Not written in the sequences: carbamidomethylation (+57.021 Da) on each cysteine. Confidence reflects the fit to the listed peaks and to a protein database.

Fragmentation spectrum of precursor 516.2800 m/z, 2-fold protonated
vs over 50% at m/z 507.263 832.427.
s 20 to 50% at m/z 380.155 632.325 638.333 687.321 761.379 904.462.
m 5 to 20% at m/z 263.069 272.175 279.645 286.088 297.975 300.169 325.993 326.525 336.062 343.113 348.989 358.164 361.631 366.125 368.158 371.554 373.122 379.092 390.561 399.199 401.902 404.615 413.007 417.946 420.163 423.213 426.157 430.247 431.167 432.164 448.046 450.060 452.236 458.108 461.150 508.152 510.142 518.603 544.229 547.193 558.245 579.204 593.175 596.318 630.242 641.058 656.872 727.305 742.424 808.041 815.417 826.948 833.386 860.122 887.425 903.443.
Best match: KAAEQQSAAK
Confidence: 90%
Other candidates: none
Elemental formula: C42H74N14O16
Precursor error: +4.6 ppm
Explained intensity: 26%
Cleavages seen: 4 of 9
Measured neutral mass: 1030.545 Da
Order taken from the database: Q5-K10
Explained peaks:
- 399.199: b(8)-NH3++
- 452.236: y(9)++
- 507.263: parent-H2O++
- 632.325: y(6)
- 638.333: b(6)-H2O
- 761.379: y(7)
- 832.427: y(8)
- 903.443: y(9)

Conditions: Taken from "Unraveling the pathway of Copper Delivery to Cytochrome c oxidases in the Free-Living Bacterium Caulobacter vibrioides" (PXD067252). The sample comes from Caulobacter vibrioides NA1000. Sample details: strain: NA1000; material: whole cells. Enzyme used for proteolysis: trypsin. Which instrument? timsTOF Pro.